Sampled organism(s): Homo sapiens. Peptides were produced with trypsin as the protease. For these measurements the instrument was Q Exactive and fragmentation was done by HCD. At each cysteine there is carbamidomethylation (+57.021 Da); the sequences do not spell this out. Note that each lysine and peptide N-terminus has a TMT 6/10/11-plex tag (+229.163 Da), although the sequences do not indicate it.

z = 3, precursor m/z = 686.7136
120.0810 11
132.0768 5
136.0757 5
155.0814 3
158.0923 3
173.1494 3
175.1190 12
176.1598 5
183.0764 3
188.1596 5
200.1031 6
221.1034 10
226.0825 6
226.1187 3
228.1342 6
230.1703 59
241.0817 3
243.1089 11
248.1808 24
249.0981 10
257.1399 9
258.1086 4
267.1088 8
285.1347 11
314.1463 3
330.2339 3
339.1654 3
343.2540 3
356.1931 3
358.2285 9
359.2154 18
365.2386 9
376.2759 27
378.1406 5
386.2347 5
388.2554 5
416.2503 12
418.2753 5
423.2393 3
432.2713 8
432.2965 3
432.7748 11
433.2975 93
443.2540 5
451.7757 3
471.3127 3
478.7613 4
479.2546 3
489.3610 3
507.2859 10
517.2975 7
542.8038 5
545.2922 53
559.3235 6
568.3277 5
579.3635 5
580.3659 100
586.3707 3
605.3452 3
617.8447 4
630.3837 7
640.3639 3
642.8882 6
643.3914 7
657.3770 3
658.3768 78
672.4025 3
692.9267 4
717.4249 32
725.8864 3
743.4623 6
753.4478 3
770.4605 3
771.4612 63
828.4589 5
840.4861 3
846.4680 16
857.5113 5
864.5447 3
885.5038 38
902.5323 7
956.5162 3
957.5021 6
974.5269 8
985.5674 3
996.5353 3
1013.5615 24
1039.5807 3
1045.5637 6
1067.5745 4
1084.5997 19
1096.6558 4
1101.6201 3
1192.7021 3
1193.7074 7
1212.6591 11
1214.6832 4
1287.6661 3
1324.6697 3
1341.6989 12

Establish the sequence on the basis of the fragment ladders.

The precursor is at m/z 686.7136, its charge is 3+, and its neutral mass is 2057.119 Da.

Here is the y series, read from the C-terminus and starting from water plus a proton (19.018):
y1 376.2759: +357.2581 = K(+229.16)
y2 433.2975: +57.0216 = G
y3 580.3659: +147.0684 = F
y4 717.4249: +137.0590 = H
y5 846.4680: +129.0431 = E
y6 974.5269: +128.0589 = Q
y7 1045.5637: +71.0368 = A
y9 1287.6661: +242.1024 = a gap that fits N + Q (order open)
Last y ion to whole peptide (MH+): 770.46 = a gap of unknown composition

From the N-terminus, the b series, with one proton (1.007) as its origin:
b1 416.2503: +415.2430 = W with the terminal +229.16
b2 545.2922: +129.0419 = E
b3 658.3768: +113.0846 = L/I
b4 771.4612: +113.0844 = L/I
b5 885.5038: +114.0426 = N
b6 1013.5615: +128.0577 = Q
b7 1084.5997: +71.0382 = A
b8 1212.6591: +128.0594 = Q
b9 1341.6989: +129.0398 = E

Record: peptide WELLNQAQEHFGK, matched; mass 2057.110 Da, calculated. The mass differences alone cannot distinguish L from I.

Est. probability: 0.99
Peaks accounted for: {"y1": 376.2759, "y2": 433.2975, "y3": 580.3659, "y4": 717.4249, "y4(2+)": 359.2154, "y5": 846.4680, "y6": 974.5269, "y7": 1045.5637, "y9": 1287.6661, "b1": 416.2503, "b2": 545.2922, "b3": 658.3768, "b4": 771.4612, "b5": 885.5038, "b6": 1013.5615, "b7": 1084.5997, "b8": 1212.6591, "b9": 1341.6989, "y5-H2O": 828.4589, "y6-H2O": 956.5162, "y6-NH3": 957.5021, "y6-H2O(2+)": 478.7613, "y6-NH3(2+)": 479.2546, "b3-H2O": 640.3639, "b4-H2O": 753.4478, "b6-NH3": 996.5353, "b7-NH3": 1067.5745, "b9-NH3": 1324.6697, "a1": 388.2554, "a2": 517.2975, "a3": 630.3837, "a4": 743.4623, "a5": 857.5113, "a6": 985.5674, "internal QA": 200.1031, "internal LN": 228.1342, "internal NQ": 243.1089, "internal EH-H2O": 249.0981, "internal HF-CO": 257.1399, "internal QE": 258.1086, "internal EH": 267.1088, "internal HF": 285.1347, "internal NQA": 314.1463, "internal LNQ": 356.1931, "Imm-F": 120.0810, "cleaved tag": 230.1703}